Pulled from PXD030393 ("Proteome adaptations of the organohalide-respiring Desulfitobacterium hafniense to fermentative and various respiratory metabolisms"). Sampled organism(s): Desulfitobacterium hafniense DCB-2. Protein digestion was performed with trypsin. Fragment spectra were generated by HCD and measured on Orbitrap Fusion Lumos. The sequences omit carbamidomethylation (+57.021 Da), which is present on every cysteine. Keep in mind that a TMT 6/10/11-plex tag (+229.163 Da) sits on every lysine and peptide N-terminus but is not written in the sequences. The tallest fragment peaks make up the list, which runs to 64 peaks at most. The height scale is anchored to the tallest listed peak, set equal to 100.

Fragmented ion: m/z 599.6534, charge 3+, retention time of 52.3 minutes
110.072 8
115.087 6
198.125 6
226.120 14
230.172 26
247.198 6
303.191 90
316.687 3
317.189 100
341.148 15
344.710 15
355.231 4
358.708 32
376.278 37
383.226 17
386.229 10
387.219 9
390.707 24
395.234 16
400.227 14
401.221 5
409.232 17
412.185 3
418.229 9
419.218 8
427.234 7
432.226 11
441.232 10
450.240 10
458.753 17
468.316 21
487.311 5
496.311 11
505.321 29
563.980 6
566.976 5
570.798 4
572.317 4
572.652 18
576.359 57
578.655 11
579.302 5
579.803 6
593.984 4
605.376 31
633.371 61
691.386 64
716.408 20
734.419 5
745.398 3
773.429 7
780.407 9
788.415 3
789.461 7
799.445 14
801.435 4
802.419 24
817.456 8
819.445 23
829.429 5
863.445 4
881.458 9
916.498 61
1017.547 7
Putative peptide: H(ox)IHM(ox)TPQDAEK (confidence 0.90)
Mods: oxidation on H1 and oxidation on M4
Monoisotopic mass: 1795.9293 Da
Error: +5.1 ppm
Bonds covered: 10 of 10
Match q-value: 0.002
Protein match: Phosphate propanoyltransferase (Dhaf_4034, B8FT28)
Observed mass: 1795.938 Da
Stretches of unproven order: none
Fragment assignments: 110.07 = immonium H; 198.13 = int PQ-CO; 226.12 = int PQ; 230.17 = tag ion; 317.19 = b3++; 341.15 = int PQD; 355.23 = a1+; 376.28 = y1+; 383.23 = b1+; 390.71 = b4++; 401.22 = y5-H2O++; 412.19 = int PQDA; 432.23 = b5-H2O++; 441.23 = b5++; 450.24 = y6-NH3++; 458.75 = y6++; 468.32 = a2+; 487.31 = y2-H2O+; 496.31 = b2+; 505.32 = y2+; 576.36 = y3+; 593.98 = precursor-NH3+++; 605.38 = a3+; 633.37 = b3+; 691.39 = y4+; 716.41 = b4-CH4SO+; 780.41 = b4+; 801.44 = y5-H2O+; 802.42 = y5-NH3+; 817.46 = b5-CH4SO+; 819.45 = y5+; 863.45 = b5-H2O+; 881.46 = b5+; 916.50 = y6+; 1017.55 = y7+